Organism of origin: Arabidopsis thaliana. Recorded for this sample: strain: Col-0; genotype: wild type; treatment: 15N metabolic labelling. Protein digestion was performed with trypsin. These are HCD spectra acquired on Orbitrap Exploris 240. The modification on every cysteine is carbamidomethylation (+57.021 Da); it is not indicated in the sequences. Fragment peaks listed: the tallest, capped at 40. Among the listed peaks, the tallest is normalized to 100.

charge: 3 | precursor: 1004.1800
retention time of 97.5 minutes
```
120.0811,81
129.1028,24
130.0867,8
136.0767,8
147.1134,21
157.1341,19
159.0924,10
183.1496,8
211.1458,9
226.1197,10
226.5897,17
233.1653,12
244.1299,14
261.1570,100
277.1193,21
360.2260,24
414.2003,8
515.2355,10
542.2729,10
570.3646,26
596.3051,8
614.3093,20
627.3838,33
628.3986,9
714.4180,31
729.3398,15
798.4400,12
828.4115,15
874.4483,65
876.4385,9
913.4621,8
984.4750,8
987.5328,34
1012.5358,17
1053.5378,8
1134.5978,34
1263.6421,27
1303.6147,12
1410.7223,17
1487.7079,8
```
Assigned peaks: y1+ = 147.1134; y2+ = 261.1570; y3+ = 360.2260; y5+ = 570.3646; y6+ = 627.3838; y7+ = 714.4180; y8+ = 874.4483; y9+ = 987.5328; y10+ = 1134.5978; y11+ = 1263.6421; y12+ = 1410.7223; b8+ = 798.4400; b9+ = 913.4621; b10+ = 1012.5358; y1-H2O+ = 129.1028; y1-NH3+ = 130.0867; y2-NH3+ = 244.1299; a2+ = 157.1341; internal LP-CO = 183.1496; internal LP = 211.1458; internal FE = 277.1193; internal PTTN = 414.2003; imm. F = 120.0811
Putative peptide: ALPTTNTVDVSSVSDLFEFICSGPLVNK
Probability: 99%
Share of listed intensity explained: 77%; Cleavages seen: 14 of 27; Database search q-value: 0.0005; Cleavage: one end was not made by the enzyme; Order not fixed by the main ion series: A1-V8, S11-L16, P24-L25